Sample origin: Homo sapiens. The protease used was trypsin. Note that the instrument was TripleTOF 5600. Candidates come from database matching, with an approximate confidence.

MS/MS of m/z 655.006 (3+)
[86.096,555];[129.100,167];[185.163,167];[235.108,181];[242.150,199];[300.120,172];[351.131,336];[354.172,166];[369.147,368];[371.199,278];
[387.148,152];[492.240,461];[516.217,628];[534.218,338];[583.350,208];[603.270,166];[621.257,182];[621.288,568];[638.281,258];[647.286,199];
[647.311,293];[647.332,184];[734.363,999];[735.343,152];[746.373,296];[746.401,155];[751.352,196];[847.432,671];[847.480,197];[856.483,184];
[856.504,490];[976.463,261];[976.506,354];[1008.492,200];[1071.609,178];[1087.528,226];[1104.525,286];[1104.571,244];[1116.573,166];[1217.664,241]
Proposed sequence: [-17.0265]-QSTSFLVLQEILESEEK
Match confidence: 99%
Alternatives: nothing close
Formula: C87H139N19O32
From protein: PDZ and LIM domain protein 1 (PDLIM1, O00151)
Protein's organism: Homo sapiens
Measured neutral mass: 1961.996 Da
Residues the ladder does not order: Q1-T3, Q9-E10, L12-K17
Fragment annotation:
86.10  immonium L/I
235.11  internal-SF
242.15  internal-LQ
300.12  b3
369.15  b4-H2O
387.15  b4
516.22  b5-H2O
534.22  b5
603.27  y5-H2O
647.31  b6
734.36  y6
746.37  b7
847.43  y7
1087.53  y9-NH3
1104.53  y9
1116.57  b10